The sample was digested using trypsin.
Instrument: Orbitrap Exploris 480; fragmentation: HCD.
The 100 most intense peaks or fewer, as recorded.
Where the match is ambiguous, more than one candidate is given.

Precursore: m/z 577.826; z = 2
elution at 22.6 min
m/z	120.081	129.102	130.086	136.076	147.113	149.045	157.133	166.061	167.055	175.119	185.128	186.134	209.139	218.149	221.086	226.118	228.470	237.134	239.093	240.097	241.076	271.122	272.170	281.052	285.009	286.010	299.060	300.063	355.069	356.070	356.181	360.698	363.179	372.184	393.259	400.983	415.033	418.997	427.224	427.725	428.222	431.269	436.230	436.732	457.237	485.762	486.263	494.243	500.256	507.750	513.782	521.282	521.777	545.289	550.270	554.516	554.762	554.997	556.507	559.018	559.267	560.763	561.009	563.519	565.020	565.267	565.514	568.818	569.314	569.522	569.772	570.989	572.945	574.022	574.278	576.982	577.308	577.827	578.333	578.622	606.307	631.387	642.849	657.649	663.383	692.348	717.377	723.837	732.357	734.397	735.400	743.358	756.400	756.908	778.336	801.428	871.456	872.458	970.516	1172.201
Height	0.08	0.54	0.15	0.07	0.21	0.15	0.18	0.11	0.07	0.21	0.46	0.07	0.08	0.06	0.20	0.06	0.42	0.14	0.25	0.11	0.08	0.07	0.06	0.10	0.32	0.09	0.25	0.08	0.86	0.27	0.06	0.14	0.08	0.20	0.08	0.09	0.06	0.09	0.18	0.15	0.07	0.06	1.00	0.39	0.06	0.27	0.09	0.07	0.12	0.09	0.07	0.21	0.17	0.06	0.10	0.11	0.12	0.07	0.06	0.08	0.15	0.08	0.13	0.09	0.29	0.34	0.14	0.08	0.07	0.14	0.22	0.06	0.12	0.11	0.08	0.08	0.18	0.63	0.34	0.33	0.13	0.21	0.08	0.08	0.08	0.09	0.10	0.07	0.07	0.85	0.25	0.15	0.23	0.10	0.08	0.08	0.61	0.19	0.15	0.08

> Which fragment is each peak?
147.113 (y1 +K); 218.149 (y2 +A); 431.269 (y4 +RG); 631.387 (y6 +TV); 734.397 (y7 +C); 871.456 (y8 +H); 436.230 (y8 2+); 970.516 (y9 +V); 485.762 (y9 2+); 521.282 (y10 2+ +A); 185.128 (b2 +IA); 129.102 (y1-H2O); 130.086 (y1-NH3); 717.377 (y7-NH3); 427.224 (y8-H2O 2+); 157.133 (a2); 568.818 (p-H2O 2+); 577.827 (p 2+); 186.134 (b2 iso1); 427.725 (y8-H2O 2+ iso1); 436.732 (y8 2+ iso1); 486.263 (y9 2+ iso1); 578.333 (p 2+ iso1); 735.400 (y7 iso1); 872.458 (y8 iso1)

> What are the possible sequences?
IAVHCTVRGAK
Estimated probability: 0.99

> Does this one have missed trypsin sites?
1 found, after R8.